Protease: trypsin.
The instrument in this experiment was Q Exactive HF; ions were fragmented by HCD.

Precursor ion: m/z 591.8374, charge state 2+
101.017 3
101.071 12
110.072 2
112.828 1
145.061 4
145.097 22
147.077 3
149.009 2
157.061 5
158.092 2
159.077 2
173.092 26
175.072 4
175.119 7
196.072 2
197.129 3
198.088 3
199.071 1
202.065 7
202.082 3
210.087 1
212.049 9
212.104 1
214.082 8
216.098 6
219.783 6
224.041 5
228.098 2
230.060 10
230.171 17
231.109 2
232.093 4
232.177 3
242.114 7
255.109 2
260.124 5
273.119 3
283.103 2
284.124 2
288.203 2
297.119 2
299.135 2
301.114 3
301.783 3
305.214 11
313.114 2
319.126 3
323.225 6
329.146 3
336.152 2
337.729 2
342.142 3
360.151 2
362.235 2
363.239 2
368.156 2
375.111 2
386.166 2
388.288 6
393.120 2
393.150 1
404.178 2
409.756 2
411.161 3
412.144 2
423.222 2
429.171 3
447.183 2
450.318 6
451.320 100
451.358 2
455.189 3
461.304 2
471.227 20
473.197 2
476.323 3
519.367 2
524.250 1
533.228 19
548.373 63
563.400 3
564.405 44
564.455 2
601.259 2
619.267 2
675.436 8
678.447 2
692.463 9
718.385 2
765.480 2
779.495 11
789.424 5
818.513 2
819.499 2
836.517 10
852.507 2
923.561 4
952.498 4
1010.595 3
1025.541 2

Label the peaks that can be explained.
- Imm-Q, 101.071
- SG internal, 145.061
- a2, 145.097
- SS-CO internal, 147.077
- SS-H2O internal, 157.061
- AS internal, 159.077
- b2, 173.092
- SS internal, 175.072
- SQ-H2O internal, 198.088
- SSG-H2O internal, 214.082
- SQ internal, 216.098
- SSG internal, 232.093
- b3-H2O, 242.114
- GSQ-H2O internal, 255.109
- b3, 260.124
- GSQ internal, 273.119
- tag ion, 305.214
- SSGS internal, 319.126
- b4-H2O, 329.146
- SGSQ internal, 360.151
- b5-H2O, 386.166
- b5, 404.178
- y5-H2O++, 409.756
- y1, 451.320
- b6-H2O, 473.197
- y2, 564.405
- b7-H2O, 601.259
- b7, 619.267
- y3-NH3, 675.436
- y3, 692.463
- y4, 779.495
- y5-H2O, 818.513
- y5, 836.517

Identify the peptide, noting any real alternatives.
TASSGSQIK(tmtpro) (confidence 99%)

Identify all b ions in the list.
b2, b3, b5 and b7.

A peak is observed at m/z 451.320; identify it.
m/z 451.320 is labelled y1, which refers to the last residue (K), charge 1+.

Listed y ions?
y1, y2, y3, y4 and y5.